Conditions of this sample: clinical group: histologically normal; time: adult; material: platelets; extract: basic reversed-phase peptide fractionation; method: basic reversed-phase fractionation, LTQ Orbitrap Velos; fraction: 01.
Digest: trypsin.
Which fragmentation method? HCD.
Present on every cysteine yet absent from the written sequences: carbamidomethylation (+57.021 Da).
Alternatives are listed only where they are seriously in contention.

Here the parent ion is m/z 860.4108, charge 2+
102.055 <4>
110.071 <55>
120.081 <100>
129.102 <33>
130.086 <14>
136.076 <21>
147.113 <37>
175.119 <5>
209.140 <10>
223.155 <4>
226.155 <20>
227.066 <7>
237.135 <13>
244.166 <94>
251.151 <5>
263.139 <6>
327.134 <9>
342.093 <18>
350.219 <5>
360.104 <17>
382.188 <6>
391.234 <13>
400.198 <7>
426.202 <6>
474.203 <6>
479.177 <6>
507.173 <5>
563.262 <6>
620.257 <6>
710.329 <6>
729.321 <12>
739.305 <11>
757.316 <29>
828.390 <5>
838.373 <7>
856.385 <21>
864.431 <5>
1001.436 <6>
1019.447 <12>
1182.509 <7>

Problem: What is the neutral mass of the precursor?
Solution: Neutral mass: 1718.807 Da; formula: (m/z − 1.00728) × 2.

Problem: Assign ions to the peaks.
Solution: y1 +K at 147.11 | y2 +P at 244.17 | y3 +F at 391.23 | y6 +YYF at 864.43 | b3 +EDD at 360.10 | b4 +F at 507.17 | b5 +L at 620.26 | b6 +H at 757.32 | b7 +V at 856.39 | b8 +Y at 1019.45 | b9 +Y at 1182.51 | y1-18 at 129.10 | y1-17 at 130.09 | y2-18 at 226.16 | b2-18 at 227.07 | b3-18 at 342.09 | b6-18 at 739.31 | b7-18 at 838.37 | b8-18 at 1001.44 | a1 at 102.06 | a4 at 479.18 | a6 at 729.32 | a7 at 828.39 | int HV-28 at 209.14 | int LH-28 at 223.16 | int HV at 237.14 | int LH at 251.15 | int VY at 263.14 | int YY at 327.13 | int LHV at 350.22 | int HVY at 400.20 | int VYY at 426.20 | int YYF at 474.20 | int HVYY at 563.26 | imm(H) at 110.07 | imm(F) at 120.08 | imm(Y) at 136.08

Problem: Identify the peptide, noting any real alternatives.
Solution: EDDFLHVYYFFPK
Confidence in the match: near certain, 99%

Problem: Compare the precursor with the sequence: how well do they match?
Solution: Computed m/z 860.4063, giving +5.2 ppm error.